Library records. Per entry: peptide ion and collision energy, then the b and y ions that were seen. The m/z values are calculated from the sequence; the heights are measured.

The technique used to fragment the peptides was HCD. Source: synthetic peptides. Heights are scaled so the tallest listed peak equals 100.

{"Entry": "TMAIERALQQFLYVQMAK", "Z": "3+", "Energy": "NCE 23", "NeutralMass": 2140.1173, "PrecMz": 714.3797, "ms2": [[147.113,3,"y_1"],[218.150,3,"y_2"],[233.095,32,"b_2"],[304.133,17,"b_3"],[349.190,4,"y_3"],[370.194,2,"y_6^2"],[387.202,1,"b_7^2"],[417.217,4,"b_4"],[426.736,1,"y_7^2"],[443.744,3,"b_8^2"],[477.249,6,"y_4"],[500.270,3,"y_8^2"],[507.774,8,"b_9^2"],[546.259,1,"b_5"],[564.299,4,"y_9^2"],[571.803,38,"b_10^2"],[576.317,15,"y_5"],[628.329,5,"y_10^2"],[645.337,27,"b_11^2"],[684.871,1,"y_11^2"],[701.879,16,"b_12^2"],[739.381,50,"y_6"],[773.397,3,"b_7"],[783.411,7,"b_13^2"],[798.440,2,"y_13^2"],[832.945,3,"b_14^2"],[852.465,30,"y_7"],[862.961,22,"y_14^2"],[886.482,10,"b_8"],[896.974,1,"b_15^2"],[919.503,23,"y_15^2"],[955.022,100,"y_16^2"],[962.495,2,"b_16^2"],[998.013,1,"b_17^2"],[999.533,17,"y_8"],[1014.540,10,"b_9"],[1020.542,1,"y_17^2"],[1127.592,9,"y_9"],[1142.599,5,"b_10"],[1255.650,2,"y_10"],[1289.667,2,"b_11"],[1402.751,1,"b_12"]]}

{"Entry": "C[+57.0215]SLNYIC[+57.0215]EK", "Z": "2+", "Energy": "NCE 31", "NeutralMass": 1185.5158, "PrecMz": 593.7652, "ms2": [[147.113,50,"y_1"],[248.070,58,"b_2"],[276.155,8,"y_2"],[361.154,24,"b_3"],[436.186,100,"y_3"],[475.197,8,"b_4"],[549.270,48,"y_4"],[638.260,7,"b_5"],[712.333,59,"y_5"],[826.376,90,"y_6"],[939.460,61,"y_7"],[1026.492,29,"y_8"]]}

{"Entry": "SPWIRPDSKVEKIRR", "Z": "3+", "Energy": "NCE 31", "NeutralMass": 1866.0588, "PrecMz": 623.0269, "ms2": [[175.119,86,"y_1"],[185.092,13,"b_2"],[286.703,36,"y_4^2"],[331.220,6,"y_2"],[351.224,8,"y_5^2"],[371.171,14,"b_3"],[400.759,20,"y_6^2"],[444.304,11,"y_3"],[464.806,2,"y_7^2"],[484.255,3,"b_4"],[508.322,100,"y_8^2"],[534.285,10,"b_9^2"],[572.399,11,"y_4"],[583.819,15,"b_10^2"],[614.362,39,"y_10^2"],[640.357,11,"b_5"],[648.341,8,"b_11^2"],[692.413,3,"y_11^2"],[701.442,18,"y_5"],[712.388,7,"b_12^2"],[748.955,7,"y_12^2"],[768.930,5,"b_13^2"],[800.510,6,"y_6"],[841.994,13,"y_13^2"],[846.981,57,"b_14^2"],[852.436,47,"b_7"],[1067.563,6,"b_9"],[1295.674,7,"b_11"]]}